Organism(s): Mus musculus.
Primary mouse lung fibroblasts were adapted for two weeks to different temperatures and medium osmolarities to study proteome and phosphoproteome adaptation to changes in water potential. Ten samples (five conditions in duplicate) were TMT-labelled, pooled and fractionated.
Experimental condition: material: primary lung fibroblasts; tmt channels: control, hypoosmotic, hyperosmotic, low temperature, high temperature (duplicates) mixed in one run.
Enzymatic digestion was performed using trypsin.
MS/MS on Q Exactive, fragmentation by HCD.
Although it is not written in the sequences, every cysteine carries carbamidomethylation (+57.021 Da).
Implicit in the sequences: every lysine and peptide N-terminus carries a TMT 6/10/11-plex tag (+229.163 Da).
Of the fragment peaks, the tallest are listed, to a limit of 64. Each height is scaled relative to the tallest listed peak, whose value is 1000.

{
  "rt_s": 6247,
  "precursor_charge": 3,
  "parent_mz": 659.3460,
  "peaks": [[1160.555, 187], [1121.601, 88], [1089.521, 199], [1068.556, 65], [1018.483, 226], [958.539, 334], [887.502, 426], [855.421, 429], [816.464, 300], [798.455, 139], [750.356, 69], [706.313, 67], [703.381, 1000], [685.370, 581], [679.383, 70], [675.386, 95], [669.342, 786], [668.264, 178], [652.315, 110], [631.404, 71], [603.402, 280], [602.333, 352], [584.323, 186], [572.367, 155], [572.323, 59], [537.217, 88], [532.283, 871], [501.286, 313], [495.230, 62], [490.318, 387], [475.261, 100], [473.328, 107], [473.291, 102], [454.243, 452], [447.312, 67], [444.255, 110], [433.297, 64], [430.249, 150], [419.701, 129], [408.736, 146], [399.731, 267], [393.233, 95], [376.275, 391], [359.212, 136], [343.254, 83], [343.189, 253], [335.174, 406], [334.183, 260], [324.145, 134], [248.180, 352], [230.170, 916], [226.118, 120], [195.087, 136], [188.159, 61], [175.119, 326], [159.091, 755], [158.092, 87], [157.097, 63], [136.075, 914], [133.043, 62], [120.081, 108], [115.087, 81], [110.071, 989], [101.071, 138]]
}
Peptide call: EAATTIAAYWHGTQAR
Confidence: near certain
Mods: only the fixed ones
Elemental formula: C85[13C]4H135N24[15N]O26
Monoisotopic mass: 1975.0115 Da
Error: +2.4 ppm
Matched intensity: 72%
Backbone bonds with an ion: 13 of 15
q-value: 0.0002
Species: Mus musculus
Measured neutral mass: 1975.016 Da
Order not fixed by the main ion series: T13-A15
Ions assigned:
* 101.071 = imm. Q
* 110.071 = imm. H
* 136.075 = imm. Y
* 158.092 = y1-NH3
* 159.091 = imm. W
* 175.119 = y1
* 195.087 = internal HG
* 230.170 = cleaved tag
* 324.145 = internal WH
* 335.174 = y6²⁺
* 359.212 = b1
* 419.701 = y7-NH3²⁺
* 430.249 = b2
* 473.291 = a3
* 475.261 = y4
* 501.286 = b3
* 532.283 = y5
* 584.323 = b4-H2O
* 602.333 = b4
* 652.315 = y6-NH3
* 669.342 = y6
* 675.386 = a5
* 685.370 = b5-H2O
* 703.381 = b5
* 798.455 = b6-H2O
* 816.464 = b6
* 855.421 = y7
* 887.502 = b7
* 958.539 = b8
* 1018.483 = y8
* 1089.521 = y9
* 1121.601 = b9
* 1160.555 = y10